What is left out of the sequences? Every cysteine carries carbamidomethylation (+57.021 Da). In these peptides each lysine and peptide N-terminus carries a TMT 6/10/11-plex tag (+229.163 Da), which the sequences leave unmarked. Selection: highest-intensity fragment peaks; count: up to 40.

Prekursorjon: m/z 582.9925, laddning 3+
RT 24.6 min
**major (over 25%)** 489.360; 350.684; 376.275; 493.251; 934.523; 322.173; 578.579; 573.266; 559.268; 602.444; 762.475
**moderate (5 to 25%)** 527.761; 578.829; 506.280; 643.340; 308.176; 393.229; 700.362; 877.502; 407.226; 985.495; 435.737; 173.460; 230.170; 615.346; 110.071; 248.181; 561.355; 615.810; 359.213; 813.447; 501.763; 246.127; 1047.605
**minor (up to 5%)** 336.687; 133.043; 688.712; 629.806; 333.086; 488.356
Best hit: EFHGLGDCIIK - 99%
PTMs: only the fixed ones; Bonds covered: 10 of 10; Source protein: ADP/ATP translocase 1 (SLC25A4, P12235); Protein positions: 153-163; Species: Homo sapiens; Order not shown by the fragments: none
Matched peaks: [(110.071, "imm(H)"), (133.043, "imm(C(cam))"), (230.170, "whole tag"), (322.173, "b3 2+"), (333.086, "internal GDC"), (350.684, "b4 2+"), (359.213, "b1"), (376.275, "y1"), (407.226, "b5 2+"), (435.737, "b6 2+"), (489.360, "y2"), (493.251, "b7 2+"), (506.280, "b2"), (573.266, "b8 2+"), (602.444, "y3"), (615.346, "a3"), (629.806, "b9 2+"), (643.340, "b3"), (700.362, "b4"), (762.475, "y4"), (813.447, "b5"), (877.502, "y5"), (934.523, "y6"), (985.495, "b7"), (1047.605, "y7")]

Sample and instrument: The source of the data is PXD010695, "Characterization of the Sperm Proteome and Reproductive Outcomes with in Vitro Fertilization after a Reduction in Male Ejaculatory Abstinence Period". Species of origin: Homo sapiens. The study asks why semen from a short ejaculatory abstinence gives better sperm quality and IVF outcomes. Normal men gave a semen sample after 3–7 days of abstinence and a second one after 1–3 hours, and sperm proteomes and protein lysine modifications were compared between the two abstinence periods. Experimental condition: material: sperm from semen; clinical group: normal. Digestion: trypsin. MS2 spectra: HCD, acquired on Orbitrap Fusion.